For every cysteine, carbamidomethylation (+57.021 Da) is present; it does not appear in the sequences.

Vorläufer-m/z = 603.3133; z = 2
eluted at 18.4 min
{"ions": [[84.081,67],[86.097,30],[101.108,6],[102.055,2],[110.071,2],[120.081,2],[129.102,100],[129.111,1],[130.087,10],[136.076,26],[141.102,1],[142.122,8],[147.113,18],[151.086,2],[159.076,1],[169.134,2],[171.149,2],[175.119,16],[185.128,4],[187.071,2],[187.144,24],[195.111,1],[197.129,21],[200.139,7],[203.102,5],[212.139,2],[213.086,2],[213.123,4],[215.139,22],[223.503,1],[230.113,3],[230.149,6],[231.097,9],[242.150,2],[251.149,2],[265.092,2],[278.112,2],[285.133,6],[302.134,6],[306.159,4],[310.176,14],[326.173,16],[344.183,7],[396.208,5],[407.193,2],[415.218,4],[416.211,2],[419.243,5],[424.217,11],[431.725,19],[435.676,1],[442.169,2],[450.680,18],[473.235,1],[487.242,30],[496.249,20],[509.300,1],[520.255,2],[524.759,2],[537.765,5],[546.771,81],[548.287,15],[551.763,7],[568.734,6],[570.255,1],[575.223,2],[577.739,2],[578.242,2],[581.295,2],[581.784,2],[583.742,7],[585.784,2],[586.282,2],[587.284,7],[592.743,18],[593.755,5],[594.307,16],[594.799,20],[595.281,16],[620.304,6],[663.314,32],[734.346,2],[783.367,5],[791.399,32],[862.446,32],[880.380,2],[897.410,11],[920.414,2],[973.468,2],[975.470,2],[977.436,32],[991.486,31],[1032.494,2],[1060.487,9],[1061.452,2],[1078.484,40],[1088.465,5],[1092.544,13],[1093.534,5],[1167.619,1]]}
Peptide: ITEAKDELMR (confidence 99%)
Formula: C50H88N14O18S | Mass error: -0.1 ppm | Share of listed intensity explained: 56% | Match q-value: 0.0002 | Taxon: Psylliodes chrysocephalus | Neutral mass: 1204.612 Da
Interpreted peaks:
175.119,y1 +R
306.159,y2 +M
419.243,y3 +L
548.287,y4 +E
663.314,y5 +D
791.399,y6 +K
396.208,y6^2+
862.446,y7 +A
431.725,y7^2+
991.486,y8 +E
496.249,y8^2+
1092.544,y9 +T
546.771,y9^2+
215.139,b2 +IT
344.183,b3 +E
415.218,b4 +A
973.468,y8-H2O
487.242,y8-H2O^2+
537.765,y9-H2O^2+
197.129,b2-H2O
326.173,b3-H2O
187.144,a2
594.307,p-H2O^2+
594.799,p-NH3^2+
200.139,internal AK
203.102,internal TE-CO
213.086,internal TE-H2O
231.097,internal TE
302.134,internal TEA
84.081,imm. K-NH3
86.097,imm. L/I
101.108,imm. K
102.055,imm. E

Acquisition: The sample was prepared from Psylliodes chrysocephalus. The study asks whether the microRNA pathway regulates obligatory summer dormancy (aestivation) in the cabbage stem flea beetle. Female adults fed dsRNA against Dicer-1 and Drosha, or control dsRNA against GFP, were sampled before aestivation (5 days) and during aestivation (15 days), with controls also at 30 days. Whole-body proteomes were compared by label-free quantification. Conditions of this sample: material: whole body, adult females (pool of 4). Enzyme used for proteolysis: trypsin. Tandem mass spectra were obtained on Q Exactive by means of HCD fragmentation.